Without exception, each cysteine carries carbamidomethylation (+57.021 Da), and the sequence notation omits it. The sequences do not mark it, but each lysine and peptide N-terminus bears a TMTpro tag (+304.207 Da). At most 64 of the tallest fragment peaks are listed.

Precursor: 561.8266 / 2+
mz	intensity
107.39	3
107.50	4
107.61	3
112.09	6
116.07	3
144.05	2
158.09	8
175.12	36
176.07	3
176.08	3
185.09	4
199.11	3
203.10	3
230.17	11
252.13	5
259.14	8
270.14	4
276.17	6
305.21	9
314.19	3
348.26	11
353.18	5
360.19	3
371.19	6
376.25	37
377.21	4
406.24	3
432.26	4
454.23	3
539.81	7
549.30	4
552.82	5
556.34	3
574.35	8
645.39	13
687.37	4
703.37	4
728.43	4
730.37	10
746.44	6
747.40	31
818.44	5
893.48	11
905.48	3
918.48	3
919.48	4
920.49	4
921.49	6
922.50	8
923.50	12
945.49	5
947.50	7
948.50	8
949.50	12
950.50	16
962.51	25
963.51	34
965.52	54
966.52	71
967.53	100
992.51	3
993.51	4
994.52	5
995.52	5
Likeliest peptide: APTATTTR
Assignment confidence: very high
PTMs: only the fixed ones
Chemical formula: C41[13C]7H84N12[15N]2O16
Calculated monoisotopic mass: 1121.6365 Da
Precursor error: +1.9 ppm
Matched intensity: 32%
Backbone bonds with an ion: 6 of 7
Neutral mass: 1121.639 Da
Ions assigned: y(1) = 175.12, y(2) = 276.17, y(3) = 377.21, y(5) = 549.30, y(7) = 747.40, b(1) = 376.25, b(3) = 574.35, b(4) = 645.39, b(5) = 746.44, y(1)-NH3 = 158.09, y(2)-NH3 = 259.14, y(3)-NH3 = 360.19, y(7)-NH3 = 730.37, b(3)-H2O = 556.34, b(5)-H2O = 728.43, a(1) = 348.26, prec-H2O²⁺ = 552.82, PTA-H2O internal = 252.13, PTA internal = 270.14, PTAT internal = 371.19, imm R-NH3 = 112.09, cleaved tag = 305.21

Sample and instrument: Derived from Arabidopsis thaliana. Sample details: material: seedlings; medium: MS solid medium. Enzyme used for proteolysis: trypsin. Acquisition details: instrument Q Exactive HF, fragmentation HCD.